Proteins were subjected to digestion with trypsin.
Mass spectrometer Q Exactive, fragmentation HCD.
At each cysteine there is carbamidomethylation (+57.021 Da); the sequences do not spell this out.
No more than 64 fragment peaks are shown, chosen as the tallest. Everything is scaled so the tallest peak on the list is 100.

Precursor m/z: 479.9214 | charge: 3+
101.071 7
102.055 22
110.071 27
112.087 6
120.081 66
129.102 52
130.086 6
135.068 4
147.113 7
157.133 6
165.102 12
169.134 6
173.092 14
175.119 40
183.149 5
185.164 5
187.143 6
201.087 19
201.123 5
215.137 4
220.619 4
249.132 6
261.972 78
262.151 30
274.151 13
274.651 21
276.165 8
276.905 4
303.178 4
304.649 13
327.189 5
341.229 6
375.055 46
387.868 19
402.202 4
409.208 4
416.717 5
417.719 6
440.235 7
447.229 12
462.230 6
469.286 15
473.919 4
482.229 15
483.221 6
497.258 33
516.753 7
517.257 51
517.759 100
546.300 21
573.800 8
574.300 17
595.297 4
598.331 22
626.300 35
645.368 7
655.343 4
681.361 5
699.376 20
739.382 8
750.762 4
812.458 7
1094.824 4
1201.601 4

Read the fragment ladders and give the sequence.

Precursor neutral mass is 1436.742 Da (m/z 479.9214, charge state 3+).

y ladder, read from the C-terminal end, beginning with water plus a proton (19.018):
y1 175.119: +156.101 = R
y2 303.178: +128.059 = Q
y3 440.235: +137.057 = H
y4 497.258: +57.023 = G
y5 626.300: +129.042 = E
y6 739.382: +113.082 = L/I
Delta (MH+ - last y): 698.37 = a gap, left open

b ions, from the N-terminus, starting at a proton (1.007):
b? 341.229: +340.222 = a gap, left open
b? 469.286: +128.057 = Q
b? 598.331: +129.045 = E
b? 699.376: +101.045 = T
b? 812.458: +113.082 = L/I

So far the sequence reads {340.222}QETLEGHQR, with masses in place of the unread parts. I and L are not distinguished.

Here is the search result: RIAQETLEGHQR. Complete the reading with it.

RIA accounts for the 340.222 gap (calc. 340.222).
The peptide's calculated mass is 1436.748 Da.

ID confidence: 99%
Annotated peaks: y1 at 175.119, y5 at 626.300, y4 at 497.258, imm H at 110.071, imm E at 102.055, b5 at 598.331, b6 at 699.376, b4 at 469.286, y5-H2O(2+) at 304.649, y6 at 739.382, y3 at 440.235, b7 at 812.458, imm Q at 101.071, y4(2+) at 249.132, imm R-NH3 at 112.087, b3 at 341.229, b6-H2O at 681.361, precursor-H2O(3+) at 473.919, y3(2+) at 220.619, y2 at 303.178